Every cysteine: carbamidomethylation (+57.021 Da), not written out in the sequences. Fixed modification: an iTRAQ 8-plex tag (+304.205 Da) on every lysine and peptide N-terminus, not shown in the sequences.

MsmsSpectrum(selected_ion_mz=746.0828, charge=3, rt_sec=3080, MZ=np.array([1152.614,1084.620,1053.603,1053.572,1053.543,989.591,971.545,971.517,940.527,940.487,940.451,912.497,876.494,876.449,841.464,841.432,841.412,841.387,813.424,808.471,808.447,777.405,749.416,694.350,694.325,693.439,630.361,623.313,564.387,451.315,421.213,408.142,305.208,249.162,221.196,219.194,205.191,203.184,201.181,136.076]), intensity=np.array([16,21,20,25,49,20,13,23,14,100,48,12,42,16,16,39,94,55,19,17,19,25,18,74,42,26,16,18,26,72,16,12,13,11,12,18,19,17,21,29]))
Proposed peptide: GM(+15.99)GGAFVLVLYDELK, toss-up / GM(+15.99)GGAFVLVLYDEIK, toss-up
The sequence fits with Ile and with Leu.
Peak annotations for the first candidate:
| m/z | ion |
|---|---|
| 940.487 | b7 |
| 841.412 | b6 |
| 694.350 | b5 |
| 451.315 | y1 |
| 876.494 | b7-CH4SO |
| 136.076 | immonium Y |
| 693.439 | y3 |
| 1053.572 | b8 |
| 1084.620 | y6 |
| 813.424 | a6 |
| 623.313 | b4 |
| 808.471 | y4 |
| 408.142 | internal YDE |
| 912.497 | a7 |

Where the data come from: The sample is from Felis catus. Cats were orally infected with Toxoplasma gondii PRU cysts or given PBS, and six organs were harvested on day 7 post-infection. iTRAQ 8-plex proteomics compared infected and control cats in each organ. Sample conditions: time: 7 days post-infection. Enzymatic digestion was performed using trypsin. For these measurements the instrument was TripleTOF 5600.